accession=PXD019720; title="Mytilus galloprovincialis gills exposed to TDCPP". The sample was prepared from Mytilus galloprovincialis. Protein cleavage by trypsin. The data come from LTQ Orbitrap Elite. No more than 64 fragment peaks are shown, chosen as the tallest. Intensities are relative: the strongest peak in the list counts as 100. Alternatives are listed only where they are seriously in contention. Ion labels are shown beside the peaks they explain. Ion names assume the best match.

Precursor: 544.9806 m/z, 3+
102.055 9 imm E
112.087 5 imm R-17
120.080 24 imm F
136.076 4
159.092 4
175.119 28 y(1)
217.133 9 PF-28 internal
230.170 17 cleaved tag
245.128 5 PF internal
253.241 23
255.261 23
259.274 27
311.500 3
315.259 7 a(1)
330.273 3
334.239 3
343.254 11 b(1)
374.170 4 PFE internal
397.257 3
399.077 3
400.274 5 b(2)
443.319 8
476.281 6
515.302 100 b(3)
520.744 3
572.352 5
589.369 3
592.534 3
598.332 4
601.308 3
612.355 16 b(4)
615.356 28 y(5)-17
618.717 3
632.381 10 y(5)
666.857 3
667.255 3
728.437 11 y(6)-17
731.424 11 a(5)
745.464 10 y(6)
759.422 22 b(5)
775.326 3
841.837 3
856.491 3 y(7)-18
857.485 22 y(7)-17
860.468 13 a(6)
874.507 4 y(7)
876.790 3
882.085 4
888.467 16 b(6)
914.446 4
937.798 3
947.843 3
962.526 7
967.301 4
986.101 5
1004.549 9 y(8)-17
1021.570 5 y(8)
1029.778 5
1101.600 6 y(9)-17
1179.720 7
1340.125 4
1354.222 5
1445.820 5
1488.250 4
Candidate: (tmt)-IGDPFEISTLRR (confidence 0.99)
Modifications: a TMT 6/10/11-plex tag on the N-terminus
Theoretical neutral mass: 1631.9198 Da
Precursor error: +0.1 ppm
Explained intensity: 66%
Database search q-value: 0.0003
Order not shown by the fragments: S8-R11